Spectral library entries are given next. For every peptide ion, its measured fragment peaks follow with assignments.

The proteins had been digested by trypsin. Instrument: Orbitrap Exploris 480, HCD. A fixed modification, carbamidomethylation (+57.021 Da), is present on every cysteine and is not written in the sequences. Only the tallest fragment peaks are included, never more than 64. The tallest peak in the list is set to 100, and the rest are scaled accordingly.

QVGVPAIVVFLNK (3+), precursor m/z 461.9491
101.071 8 a1
120.081 29 imm F
125.907 4
129.102 34 y1-H2O
130.087 6 y1-NH3
136.076 13
141.102 6 int. PA-CO
147.113 16 y1
157.133 5
169.097 17 int. PA
171.150 25 int. VV-CO
175.119 6
177.528 4
183.113 9
185.165 11 int. IV-CO
199.144 15 int. VV
200.139 12 a2
213.159 7 int. IV
219.150 15 int. VF-CO
226.119 11
228.135 13 b2
233.163 7
243.142 4
244.129 11 y2-NH3
247.144 15 int. VF
261.155 61 y2
267.148 6 b3-H2O
282.181 17 int. PAI
285.157 9 b3
297.157 9
325.186 5 int. GVPA
333.195 4
339.202 21
344.543 5
346.214 12 int. VVF
356.229 10 y3-H2O
359.028 10
366.213 19 b4-H2O
367.199 17 b4-NH3
374.240 38 y3
376.199 4
381.249 6 int. VPAI
384.224 57 b4
410.238 11
429.088 15
453.239 8
521.307 92 y4
521.403 7
524.316 7 a6
534.304 23 b6-H2O
535.295 15
552.313 63 b6
566.333 8
600.804 4
620.376 100 y5
637.403 7 a7
647.387 15 b7-H2O
648.377 6 b7-NH3
665.396 42 b7
719.443 57 y6
832.527 13 y7
Match confidence: firm

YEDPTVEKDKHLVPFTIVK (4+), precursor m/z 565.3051
101.071 7
102.055 6 imm E
110.071 5 imm H
119.049 4
120.081 14 imm F
129.102 9 y1-H2O
130.086 5 y1-NH3
136.076 100 imm Y
147.044 8
147.113 12 y1
171.113 3
173.128 11 int. TV-CO
175.119 3
185.165 4
187.108 3
199.181 9
201.123 8 int. TV
215.102 4
227.175 5
246.181 5 y2
265.118 30 a2
293.113 14 b2
301.187 14
346.176 4 int. PFT
352.720 12 y6^2
355.234 5
408.139 6 b3
419.240 7
437.743 3
442.739 6
459.254 6
524.794 4
527.328 6 y9^2
558.331 3 int. PFTIV
560.331 4
574.327 12
591.377 5 y10^2
611.355 4
617.698 9 y16^3
631.839 8
641.825 6
647.351 5
651.309 3
652.306 4
656.040 5 y17^3
666.890 4
691.362 7
699.383 5
703.390 11
704.432 47 y6
747.902 10
751.386 4
764.396 3
768.327 5
774.426 12
777.450 7 y13^2
798.426 9
803.514 7 y7
850.478 5
874.481 7
902.484 8
915.404 7
916.606 5
1030.429 4
Match confidence: firm

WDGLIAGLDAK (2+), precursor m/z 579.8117
104.053 10
110.071 6
120.081 31
129.102 28 y1-H2O
130.065 41
130.085 8 y1-NH3
132.081 18
136.076 20
143.117 7 int. GL-CO
147.113 19 y1
159.092 100 imm W
170.060 46
171.113 14 int. GL
173.128 7
175.119 15
185.128 5 int. IA
185.165 11
200.139 9 y2-H2O
201.122 8 y2-NH3
202.086 14
213.159 5
214.096 7
218.150 34 y2
229.117 5 int. LD
242.148 6 int. IAG
274.117 8 a2
284.196 20 int. GLI
285.087 44
286.138 13 int. DGL
302.113 26 b2
324.096 7
333.178 21 y3
342.108 32
357.177 11 int. AGLD
359.134 38 b3
399.219 5
409.185 9
426.214 7
427.199 19
428.208 8
444.224 17 a4
446.258 7 y4
455.191 16
470.258 8
472.216 7 b4
503.283 40 y5
506.258 6
542.270 17
568.273 7
571.300 13 prec-NH3^2
571.794 7
574.319 81 y6
613.315 9
662.342 18
663.335 7
687.403 86 y7
758.270 5
775.419 34
800.492 13 y8
857.508 77 y9
874.471 23
972.536 64 y10
1026.491 5
1044.586 9
Match confidence: firm

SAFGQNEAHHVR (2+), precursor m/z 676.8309
120.080 100 imm F
129.102 37
131.081 30 a2
159.078 27 b2
175.119 68 y1
274.186 24 y2
306.146 21 b3
411.246 58 y3
548.307 50 y4
569.768 21
589.274 21 y10-NH3^2
597.792 36 y10^2
598.291 39 y10^2+i
612.792 26
619.340 37 y5
644.838 58
668.310 39 prec-NH3^2
668.822 24
705.355 35
748.386 23 y6
862.426 59 y7
868.420 27
990.493 21 y8
1047.509 69 y9
1179.526 22
1242.779 20
Match confidence: good